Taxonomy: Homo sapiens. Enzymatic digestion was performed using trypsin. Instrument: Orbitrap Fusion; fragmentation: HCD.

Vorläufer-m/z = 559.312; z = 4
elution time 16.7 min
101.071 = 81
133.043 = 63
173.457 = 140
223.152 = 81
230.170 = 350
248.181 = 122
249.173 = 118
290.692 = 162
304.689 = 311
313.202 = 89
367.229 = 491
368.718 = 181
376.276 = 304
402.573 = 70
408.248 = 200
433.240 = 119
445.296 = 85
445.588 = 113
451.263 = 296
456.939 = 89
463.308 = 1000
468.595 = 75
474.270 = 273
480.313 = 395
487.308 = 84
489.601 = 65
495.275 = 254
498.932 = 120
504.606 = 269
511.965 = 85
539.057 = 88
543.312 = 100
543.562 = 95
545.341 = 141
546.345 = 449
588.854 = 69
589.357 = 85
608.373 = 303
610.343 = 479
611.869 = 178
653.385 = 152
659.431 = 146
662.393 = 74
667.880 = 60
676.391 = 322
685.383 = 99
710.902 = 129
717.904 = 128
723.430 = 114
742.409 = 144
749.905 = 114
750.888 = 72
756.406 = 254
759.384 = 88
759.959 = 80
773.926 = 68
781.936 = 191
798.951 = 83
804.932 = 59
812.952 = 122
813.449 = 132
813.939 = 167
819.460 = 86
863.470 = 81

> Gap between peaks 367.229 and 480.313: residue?
They sit 113.084 apart, and that matches leucine or isoleucine (L/I) (residue mass 113.084).

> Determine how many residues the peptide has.
The peptide is 12 residues long.

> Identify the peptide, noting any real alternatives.
(tmt)-HLQQEK(tmt)EC(cam)LM(ox)SK(tmt)
Est. probability: 0.99
Alternatives: n/a

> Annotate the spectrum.
y1 +K(tmt): 376.276
y2 +S: 463.308
y3 +M(ox): 610.343
y4 +L: 723.430
y7^2+ +K(tmt)EC(cam): 685.383
y8^2+ +E: 749.905
y9^2+ +Q: 813.939
b1 +(tmt)-H: 367.229
b2 +L: 480.313
b3 +Q: 608.373
b3^2+: 304.689
b4^2+ +Q: 368.718
b5^2+ +E: 433.240
b6^2+ +K(tmt): 611.869
b6^3+: 408.248
b7^2+ +E: 676.391
b7^3+: 451.263
b8^2+ +C(cam): 756.406
b8^3+: 504.606
b9^2+ +L: 812.952
y2-H2O: 445.296
y2-H2O^2+: 223.152
y3-CH4SO: 546.345
y4-CH4SO: 659.431
y5-CH4SO: 819.460
y7-CH4SO^2+: 653.385
y8-CH4SO^2+: 717.904
y9-CH4SO^2+: 781.936
y9-H2O^2+: 804.932
b7-NH3^2+: 667.880
p-CH4SO^4+: 543.312
int(EK(tmt)): 487.308
Imm-Q: 101.071
Imm-C(cam): 133.043
tag ion: 230.170
p-CH4SO^4+ isotope: 543.562
b9^2+ isotope: 813.449

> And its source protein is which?
Outer dense fiber protein 2 (ODF2, Q5BJF6), residues 199 to 210.

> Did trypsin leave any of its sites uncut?
1, after K6.